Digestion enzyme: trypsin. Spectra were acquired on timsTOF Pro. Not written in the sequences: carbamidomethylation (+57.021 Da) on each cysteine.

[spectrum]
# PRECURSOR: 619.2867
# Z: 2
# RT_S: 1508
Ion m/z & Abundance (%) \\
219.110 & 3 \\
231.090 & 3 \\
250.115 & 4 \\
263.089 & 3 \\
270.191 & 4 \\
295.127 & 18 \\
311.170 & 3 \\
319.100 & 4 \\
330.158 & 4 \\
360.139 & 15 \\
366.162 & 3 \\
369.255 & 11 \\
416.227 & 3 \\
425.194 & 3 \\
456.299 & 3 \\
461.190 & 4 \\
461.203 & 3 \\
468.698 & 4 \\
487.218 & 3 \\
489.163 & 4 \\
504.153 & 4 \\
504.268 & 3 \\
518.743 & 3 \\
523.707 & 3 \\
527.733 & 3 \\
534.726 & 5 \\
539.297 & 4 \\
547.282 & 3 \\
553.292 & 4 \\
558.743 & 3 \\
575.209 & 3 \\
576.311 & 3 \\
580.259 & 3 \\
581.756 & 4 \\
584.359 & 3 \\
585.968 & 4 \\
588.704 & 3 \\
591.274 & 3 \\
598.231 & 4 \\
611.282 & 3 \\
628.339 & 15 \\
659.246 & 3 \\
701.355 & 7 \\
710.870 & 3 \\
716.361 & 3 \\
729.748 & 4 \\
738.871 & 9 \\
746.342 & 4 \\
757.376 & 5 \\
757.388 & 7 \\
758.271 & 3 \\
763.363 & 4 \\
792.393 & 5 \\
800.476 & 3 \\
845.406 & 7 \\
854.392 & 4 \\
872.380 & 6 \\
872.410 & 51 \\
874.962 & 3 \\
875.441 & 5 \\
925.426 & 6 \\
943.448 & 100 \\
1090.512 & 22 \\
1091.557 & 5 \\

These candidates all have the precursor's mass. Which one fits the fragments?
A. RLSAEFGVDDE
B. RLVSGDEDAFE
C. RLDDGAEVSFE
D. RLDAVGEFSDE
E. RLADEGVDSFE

Answer: B (RLVSGDEDAFE). Count of matched b and y ions: 3 for A, 10 for B, 4 for C, 3 for D and 4 for E.

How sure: confident
Assignments: {"internal AF": 219.110, "b2": 270.191, "y2": 295.127, "y3": 366.162, "b3": 369.255, "b4": 456.299, "b6": 628.339, "b7": 757.388, "b8-H2O": 854.392, "b8": 872.410, "b9-H2O": 925.426, "b9": 943.448, "b10": 1090.512}